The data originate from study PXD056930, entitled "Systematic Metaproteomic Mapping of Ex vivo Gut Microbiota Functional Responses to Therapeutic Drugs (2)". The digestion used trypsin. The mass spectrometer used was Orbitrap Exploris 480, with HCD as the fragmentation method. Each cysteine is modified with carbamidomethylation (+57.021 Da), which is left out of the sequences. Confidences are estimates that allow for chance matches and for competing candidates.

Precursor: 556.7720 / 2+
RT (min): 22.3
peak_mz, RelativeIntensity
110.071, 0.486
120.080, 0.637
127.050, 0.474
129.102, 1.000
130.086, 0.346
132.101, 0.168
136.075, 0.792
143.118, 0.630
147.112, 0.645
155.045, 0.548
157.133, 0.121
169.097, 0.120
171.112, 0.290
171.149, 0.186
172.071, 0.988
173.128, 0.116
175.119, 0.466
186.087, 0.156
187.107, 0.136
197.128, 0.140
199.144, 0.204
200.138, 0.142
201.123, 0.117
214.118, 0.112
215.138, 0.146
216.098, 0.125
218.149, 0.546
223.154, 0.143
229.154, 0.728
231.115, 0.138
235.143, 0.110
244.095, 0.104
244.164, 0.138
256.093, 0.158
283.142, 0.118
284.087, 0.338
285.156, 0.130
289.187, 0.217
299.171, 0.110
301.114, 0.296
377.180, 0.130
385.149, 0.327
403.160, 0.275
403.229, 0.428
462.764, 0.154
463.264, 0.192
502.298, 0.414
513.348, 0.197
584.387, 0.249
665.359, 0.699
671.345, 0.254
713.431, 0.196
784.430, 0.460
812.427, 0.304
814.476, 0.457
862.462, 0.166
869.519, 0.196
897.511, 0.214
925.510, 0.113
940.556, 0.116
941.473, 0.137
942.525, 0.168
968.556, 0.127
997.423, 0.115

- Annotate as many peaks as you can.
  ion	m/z
y1+ +K	147.112
y2+ +A	218.149
y3+ +A	289.187
y4+ +N	403.229
y5+ +V	502.298
y6+ +Y	665.359
y7+ +F	812.427
y8+ +E	941.473
b2+ +GN	172.071
b3+ +E	301.114
y1-H2O+	129.102
y1-NH3+	130.086
y2-H2O+	200.138
y2-NH3+	201.123
b2-NH3+	155.045
b3-NH3+	284.087
internal-VNA	285.156
internal-YVN	377.180
immonium F	120.080
immonium Y	136.075

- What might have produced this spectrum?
  GNEFYVNAAK
Chance of being right: 99%

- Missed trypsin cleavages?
  Missed sites: 0.

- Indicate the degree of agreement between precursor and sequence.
  m/z (calc) = 556.7722; error = -0.3 ppm.